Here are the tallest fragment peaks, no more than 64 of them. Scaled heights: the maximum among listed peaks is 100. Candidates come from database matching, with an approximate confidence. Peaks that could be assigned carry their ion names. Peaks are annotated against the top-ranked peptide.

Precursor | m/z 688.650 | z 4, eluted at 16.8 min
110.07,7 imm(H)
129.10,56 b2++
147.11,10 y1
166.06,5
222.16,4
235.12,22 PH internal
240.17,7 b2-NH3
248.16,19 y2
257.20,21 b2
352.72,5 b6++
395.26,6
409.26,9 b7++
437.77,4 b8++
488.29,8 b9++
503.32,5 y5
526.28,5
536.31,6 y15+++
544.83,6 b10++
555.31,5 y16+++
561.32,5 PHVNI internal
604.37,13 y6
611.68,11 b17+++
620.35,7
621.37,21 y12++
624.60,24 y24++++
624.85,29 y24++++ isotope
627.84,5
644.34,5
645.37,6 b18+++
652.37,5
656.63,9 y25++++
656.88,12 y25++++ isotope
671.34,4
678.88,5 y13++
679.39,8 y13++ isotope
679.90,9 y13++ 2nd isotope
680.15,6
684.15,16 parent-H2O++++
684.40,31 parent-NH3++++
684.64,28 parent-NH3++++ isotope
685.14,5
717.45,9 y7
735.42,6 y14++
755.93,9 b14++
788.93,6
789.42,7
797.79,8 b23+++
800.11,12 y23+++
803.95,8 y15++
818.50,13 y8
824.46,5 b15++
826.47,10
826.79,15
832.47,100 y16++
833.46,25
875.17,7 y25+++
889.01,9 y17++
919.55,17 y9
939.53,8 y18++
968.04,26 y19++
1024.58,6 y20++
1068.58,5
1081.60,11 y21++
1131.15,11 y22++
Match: KKPHVNIGTIGHIDHGKTTLTAAITK - confident
Modified residues: none
Intensity explained: 85%
Backbone bonds with an ion: 23 of 25
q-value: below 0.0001
From protein: Elongation factor Tu (tuf, Q727D5)
Location: 9-34
Neutral mass: 2750.571 Da

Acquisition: Organisms in this study: Nitratidesulfovibrio vulgaris str. Hildenborough and Methanococcus maripaludis S2. Conditions of this sample: material: whole cells; medium: CCMA medium, anaerobic, 37 °C; time: stationary phase. The digesting enzyme was trypsin. MS/MS on Orbitrap Exploris 480, fragmentation by HCD.